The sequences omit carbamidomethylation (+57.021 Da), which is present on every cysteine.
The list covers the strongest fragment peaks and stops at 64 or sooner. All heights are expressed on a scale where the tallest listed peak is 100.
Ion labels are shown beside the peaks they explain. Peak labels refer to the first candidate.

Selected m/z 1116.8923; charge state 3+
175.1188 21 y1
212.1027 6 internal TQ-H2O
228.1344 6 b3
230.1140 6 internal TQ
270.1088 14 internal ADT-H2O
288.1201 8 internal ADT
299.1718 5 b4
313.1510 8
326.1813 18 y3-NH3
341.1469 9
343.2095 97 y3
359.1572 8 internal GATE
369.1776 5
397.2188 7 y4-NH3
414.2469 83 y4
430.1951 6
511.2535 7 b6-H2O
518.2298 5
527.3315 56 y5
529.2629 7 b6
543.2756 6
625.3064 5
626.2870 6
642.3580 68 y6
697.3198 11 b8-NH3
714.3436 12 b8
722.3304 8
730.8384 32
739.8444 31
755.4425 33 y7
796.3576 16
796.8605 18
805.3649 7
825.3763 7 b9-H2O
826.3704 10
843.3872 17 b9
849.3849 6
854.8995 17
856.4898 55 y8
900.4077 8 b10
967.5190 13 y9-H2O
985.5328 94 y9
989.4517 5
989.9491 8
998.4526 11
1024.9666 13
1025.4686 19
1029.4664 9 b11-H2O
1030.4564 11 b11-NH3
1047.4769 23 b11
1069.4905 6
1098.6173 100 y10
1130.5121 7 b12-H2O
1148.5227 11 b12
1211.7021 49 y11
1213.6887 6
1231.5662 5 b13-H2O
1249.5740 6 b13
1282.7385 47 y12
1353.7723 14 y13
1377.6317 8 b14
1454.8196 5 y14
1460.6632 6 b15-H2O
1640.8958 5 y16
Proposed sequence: GIGATENAEGFTTQTMVADTAALIETLDIAPAR (prob. 99%)
Modified residues: none | Formula: C143H234N38O52S | Precursor error: -0.1 ppm | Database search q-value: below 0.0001 | Protein match: Putative non-heme bromoperoxidase BpoC (bpoC, P9WNH1) | Protein's organism: Mycobacterium tuberculosis | Observed mass: 3347.655 Da | Residues whose order the peaks leave open: G1-G3, T5-E6, N7-A8, T15-V17, A18-D19, P31-A32

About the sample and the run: Sample origin: Mycobacterium tuberculosis H37Rv. The digestion used trypsin. Data acquired on Orbitrap Eclipse.